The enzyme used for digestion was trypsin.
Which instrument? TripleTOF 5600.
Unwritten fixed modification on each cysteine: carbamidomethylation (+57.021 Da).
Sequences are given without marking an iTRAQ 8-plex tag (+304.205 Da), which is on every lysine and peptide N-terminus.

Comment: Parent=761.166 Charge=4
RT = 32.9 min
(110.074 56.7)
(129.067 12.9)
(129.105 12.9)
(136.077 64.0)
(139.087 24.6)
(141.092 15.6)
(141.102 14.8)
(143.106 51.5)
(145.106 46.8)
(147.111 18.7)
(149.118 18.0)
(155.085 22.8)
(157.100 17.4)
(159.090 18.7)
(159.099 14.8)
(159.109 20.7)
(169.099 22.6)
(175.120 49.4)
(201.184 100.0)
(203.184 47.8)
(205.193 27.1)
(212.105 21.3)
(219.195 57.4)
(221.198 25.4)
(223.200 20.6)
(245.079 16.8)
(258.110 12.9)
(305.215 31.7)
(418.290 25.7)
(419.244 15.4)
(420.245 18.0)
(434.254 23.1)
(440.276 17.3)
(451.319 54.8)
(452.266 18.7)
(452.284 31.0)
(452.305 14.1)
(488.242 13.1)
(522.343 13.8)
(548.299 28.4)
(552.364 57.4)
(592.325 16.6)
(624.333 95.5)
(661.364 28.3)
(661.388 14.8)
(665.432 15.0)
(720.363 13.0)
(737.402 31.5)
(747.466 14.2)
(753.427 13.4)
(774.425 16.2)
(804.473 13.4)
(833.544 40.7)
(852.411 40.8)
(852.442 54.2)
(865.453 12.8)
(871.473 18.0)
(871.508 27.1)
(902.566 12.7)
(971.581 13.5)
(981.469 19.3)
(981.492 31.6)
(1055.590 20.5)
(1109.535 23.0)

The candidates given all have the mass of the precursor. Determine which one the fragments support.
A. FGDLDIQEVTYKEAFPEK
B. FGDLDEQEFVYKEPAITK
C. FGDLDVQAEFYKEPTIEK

B, FGDLDEQEFVYKEPAITK. Ion matches (b and y): 5 for A, 9 for B and 5 for C.

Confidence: 99%
Annotation: {"136.077": "immonium Y", "305.215": "whole tag", "451.319": "y1", "452.284": "b1", "552.364": "y2", "624.333": "b3", "737.402": "b4", "833.544": "y5", "852.442": "b5", "981.492": "b6", "1109.535": "b7"}